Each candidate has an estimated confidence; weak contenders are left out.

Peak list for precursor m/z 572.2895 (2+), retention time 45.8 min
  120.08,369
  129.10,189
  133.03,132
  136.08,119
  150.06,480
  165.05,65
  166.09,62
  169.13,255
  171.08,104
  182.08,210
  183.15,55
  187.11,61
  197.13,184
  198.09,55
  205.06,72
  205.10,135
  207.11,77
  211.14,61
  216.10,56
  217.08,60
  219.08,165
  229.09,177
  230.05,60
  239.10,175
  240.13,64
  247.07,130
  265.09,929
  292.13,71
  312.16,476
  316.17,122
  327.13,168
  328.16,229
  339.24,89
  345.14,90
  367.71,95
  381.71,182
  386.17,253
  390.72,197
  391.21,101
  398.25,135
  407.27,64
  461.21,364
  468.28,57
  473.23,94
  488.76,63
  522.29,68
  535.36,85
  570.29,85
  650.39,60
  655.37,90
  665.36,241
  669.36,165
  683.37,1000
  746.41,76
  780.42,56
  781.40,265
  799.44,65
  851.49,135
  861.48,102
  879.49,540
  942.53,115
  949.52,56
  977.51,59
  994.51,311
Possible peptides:
1. GGTEKPLPVDM (near certain, 99%)
Mods: none; Precursor error: +0.3 ppm; Cleavages seen: 8 of 10; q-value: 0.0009; Observed mass: 1142.564 Da; Residues the ladder does not order: G1-T3
What each peak is: b7 683.37 | y2 265.09 | b9 879.49 | y1 150.06 | internal-PVD 312.16 | y4 461.21 | b10 994.51 | internal-PV-CO 169.13 | b7-H2O 665.36 | b8²⁺ 390.72 | internal-PV 197.13 | b8-H2O²⁺ 381.71 | b4-H2O 327.13 | a9 851.49 | y2-H2O 247.07 | b9-H2O 861.48 | b5 473.23 | b4 345.14 | a7 655.37 | internal-KPL 339.24 | b6 570.29 | internal-PLPVD 522.29 | y7 799.44 | internal-PLPV 407.27 | b10-H2O²⁺ 488.76 | internal-PL 211.14 | internal-EKPL 468.28 | b3 216.10 | b8 780.42 | internal-PL-CO 183.15 | b3-H2O 198.09

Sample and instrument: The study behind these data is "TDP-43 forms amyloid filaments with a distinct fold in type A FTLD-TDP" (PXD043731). Sample source (organism): Homo sapiens. Digestion enzyme: chymotrypsin. The spectra come from Orbitrap Eclipse, and fragmentation was by HCD.